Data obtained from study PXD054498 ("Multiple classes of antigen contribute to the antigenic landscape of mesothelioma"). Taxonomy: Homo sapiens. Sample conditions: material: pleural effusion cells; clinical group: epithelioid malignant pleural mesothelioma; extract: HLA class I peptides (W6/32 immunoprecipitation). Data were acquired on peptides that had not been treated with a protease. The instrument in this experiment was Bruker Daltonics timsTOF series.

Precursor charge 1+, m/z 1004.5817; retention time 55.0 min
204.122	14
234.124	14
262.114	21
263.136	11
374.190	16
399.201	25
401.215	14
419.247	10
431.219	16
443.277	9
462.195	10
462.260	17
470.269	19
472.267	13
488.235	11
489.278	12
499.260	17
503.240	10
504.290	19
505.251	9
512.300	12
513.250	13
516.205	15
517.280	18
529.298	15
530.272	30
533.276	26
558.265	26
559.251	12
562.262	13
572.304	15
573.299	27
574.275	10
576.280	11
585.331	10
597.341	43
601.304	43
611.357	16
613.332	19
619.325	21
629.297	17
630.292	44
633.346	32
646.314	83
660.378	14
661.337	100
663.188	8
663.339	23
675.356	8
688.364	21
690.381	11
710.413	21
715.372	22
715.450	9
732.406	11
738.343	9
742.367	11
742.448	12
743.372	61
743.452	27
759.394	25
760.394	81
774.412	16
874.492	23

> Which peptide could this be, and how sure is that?
1) VYPAVMVLL (99%)

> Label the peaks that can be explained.
263.136: b2, 431.219: b4, 661.337: b6, 732.406: a7, 742.367: b7-H2O, 742.448: y7, 760.394: b7

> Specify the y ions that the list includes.
y7.